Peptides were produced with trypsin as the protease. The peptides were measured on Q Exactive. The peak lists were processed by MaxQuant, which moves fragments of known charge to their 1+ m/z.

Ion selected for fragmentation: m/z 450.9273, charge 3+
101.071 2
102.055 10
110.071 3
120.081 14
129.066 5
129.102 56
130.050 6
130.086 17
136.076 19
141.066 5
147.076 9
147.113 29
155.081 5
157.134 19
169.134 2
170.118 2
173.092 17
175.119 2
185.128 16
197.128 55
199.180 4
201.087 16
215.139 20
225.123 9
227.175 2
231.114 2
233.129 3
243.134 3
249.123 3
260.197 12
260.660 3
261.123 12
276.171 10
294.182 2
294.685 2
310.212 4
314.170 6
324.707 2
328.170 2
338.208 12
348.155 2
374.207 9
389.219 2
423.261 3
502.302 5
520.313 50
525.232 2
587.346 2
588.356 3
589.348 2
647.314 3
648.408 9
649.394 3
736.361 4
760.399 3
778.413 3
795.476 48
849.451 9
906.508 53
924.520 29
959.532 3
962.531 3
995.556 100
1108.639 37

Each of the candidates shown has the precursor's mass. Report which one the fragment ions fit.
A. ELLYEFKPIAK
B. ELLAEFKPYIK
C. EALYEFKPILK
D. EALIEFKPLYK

ELLAEFKPYIK, listed as B. Totals of matched b and y ions: 4 for A, 12 for B, 4 for C and 10 for D.

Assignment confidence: firm
Ions assigned: 102.055 a(1); 120.081 Imm-F; 129.102 y(1)-H2O; 130.086 y(1)-NH3; 136.076 Imm-Y; 147.113 y(1); 157.134 LA-CO internal; 173.092 AE-CO internal; 185.128 LA internal; 199.180 LL-CO internal; 201.087 AE internal; 215.139 a(2); 225.123 b(2)-H2O; 227.175 LL internal; 233.129 PY-CO internal; 243.134 b(2); 260.197 y(2); 260.660 y(4)++; 261.123 PY internal; 276.171 FK internal; 314.170 LAE internal; 324.707 y(5)++; 338.208 b(3)-H2O; 348.155 AEF internal; 374.207 PYI internal; 389.219 KPY internal; 423.261 y(3); 502.302 y(4)-H2O; 520.313 y(4); 648.408 y(5); 795.476 y(6); 906.508 y(7)-H2O; 924.520 y(7); 995.556 y(8); 1108.639 y(9)